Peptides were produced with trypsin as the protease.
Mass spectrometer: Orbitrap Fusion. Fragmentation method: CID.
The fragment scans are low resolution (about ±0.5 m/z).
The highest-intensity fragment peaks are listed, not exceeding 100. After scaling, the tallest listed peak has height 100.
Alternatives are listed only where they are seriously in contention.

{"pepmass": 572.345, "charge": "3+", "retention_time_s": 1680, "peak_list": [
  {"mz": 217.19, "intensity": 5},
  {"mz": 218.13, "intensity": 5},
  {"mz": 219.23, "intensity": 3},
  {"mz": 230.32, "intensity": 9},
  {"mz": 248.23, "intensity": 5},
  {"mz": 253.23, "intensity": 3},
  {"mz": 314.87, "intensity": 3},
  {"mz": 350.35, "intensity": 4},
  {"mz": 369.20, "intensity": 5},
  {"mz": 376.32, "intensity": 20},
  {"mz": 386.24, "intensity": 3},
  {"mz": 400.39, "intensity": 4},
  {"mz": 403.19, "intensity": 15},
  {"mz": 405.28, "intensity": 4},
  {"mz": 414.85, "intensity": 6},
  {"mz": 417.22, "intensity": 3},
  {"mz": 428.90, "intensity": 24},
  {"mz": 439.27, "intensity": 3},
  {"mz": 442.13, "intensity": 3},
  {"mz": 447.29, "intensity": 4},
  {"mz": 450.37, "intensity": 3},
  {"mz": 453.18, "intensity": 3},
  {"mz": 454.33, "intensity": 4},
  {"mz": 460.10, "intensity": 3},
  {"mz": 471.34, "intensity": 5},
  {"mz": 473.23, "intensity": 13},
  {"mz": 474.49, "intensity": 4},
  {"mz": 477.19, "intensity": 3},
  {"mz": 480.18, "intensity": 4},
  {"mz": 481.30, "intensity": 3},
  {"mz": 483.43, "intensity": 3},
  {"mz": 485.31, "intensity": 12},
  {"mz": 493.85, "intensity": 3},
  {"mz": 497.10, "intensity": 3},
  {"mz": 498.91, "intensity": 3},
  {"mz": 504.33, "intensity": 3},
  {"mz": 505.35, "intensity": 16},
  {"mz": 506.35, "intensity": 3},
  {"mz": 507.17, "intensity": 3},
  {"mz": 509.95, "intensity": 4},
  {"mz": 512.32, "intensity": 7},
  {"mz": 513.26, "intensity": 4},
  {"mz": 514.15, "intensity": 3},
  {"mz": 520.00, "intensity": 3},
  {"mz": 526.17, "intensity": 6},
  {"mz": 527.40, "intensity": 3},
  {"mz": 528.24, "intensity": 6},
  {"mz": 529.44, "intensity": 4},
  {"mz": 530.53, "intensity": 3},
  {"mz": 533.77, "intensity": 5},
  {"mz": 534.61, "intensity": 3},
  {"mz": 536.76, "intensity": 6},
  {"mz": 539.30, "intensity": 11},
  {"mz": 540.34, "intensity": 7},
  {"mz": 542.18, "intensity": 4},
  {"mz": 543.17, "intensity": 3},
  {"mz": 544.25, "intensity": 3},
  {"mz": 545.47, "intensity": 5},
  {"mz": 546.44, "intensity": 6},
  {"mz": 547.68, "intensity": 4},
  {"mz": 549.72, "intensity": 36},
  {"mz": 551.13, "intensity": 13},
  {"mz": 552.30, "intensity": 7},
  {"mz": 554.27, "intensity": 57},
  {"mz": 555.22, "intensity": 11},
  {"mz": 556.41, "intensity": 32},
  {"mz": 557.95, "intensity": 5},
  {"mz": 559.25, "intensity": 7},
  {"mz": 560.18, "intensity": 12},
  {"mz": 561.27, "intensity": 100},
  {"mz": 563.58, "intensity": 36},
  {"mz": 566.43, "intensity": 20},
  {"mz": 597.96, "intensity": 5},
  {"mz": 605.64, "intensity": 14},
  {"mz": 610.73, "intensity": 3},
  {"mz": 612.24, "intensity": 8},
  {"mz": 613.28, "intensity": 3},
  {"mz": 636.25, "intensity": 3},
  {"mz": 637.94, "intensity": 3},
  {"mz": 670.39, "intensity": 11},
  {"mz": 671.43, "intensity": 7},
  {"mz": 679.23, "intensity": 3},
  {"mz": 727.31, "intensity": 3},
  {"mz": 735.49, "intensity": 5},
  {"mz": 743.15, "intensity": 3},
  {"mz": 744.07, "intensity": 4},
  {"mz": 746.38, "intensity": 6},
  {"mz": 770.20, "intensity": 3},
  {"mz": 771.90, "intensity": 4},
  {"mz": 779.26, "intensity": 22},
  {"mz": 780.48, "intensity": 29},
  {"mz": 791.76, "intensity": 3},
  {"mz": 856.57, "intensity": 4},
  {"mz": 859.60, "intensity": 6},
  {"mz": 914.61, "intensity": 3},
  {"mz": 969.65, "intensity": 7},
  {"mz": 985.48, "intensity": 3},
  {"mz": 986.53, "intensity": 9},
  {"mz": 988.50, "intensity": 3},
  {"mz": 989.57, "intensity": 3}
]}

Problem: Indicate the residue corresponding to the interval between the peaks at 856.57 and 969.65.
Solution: Taking the difference yields 113.08, in agreement with leucine or isoleucine (L/I), residue mass 113.08.

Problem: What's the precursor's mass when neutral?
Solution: It is 1714.013 Da, since (m/z − 1.00728) × 3 gives that value.

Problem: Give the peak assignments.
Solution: 376.32 is y1 +K(tmt), 505.35 is y2 +E, 746.38 is y4 +K(ac)A, 859.60 is y5 +L, 988.50 is y6 +E, 386.24 is b1 +(tmt)-R, 856.57 is b5, 428.90 is b5(2+), 969.65 is b6 +L, 485.31 is b6(2+), 605.64 is b8(2+) +K(ac)A, 670.39 is b9(2+) +E, 561.27 is b7-H2O(2+), 566.43 is prec-H2O(3+), 506.35 is y2 13C

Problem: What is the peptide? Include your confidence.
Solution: (tmt)-RQNVELK(ac)AEK(tmt), probability 98%

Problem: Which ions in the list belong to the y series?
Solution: y1, y2, y4, y5 and y6.

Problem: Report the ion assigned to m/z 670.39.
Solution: The signal at m/z 670.39 corresponds to b9(2+), namely the first 9 residues (RQNVELKAE), charge 2+.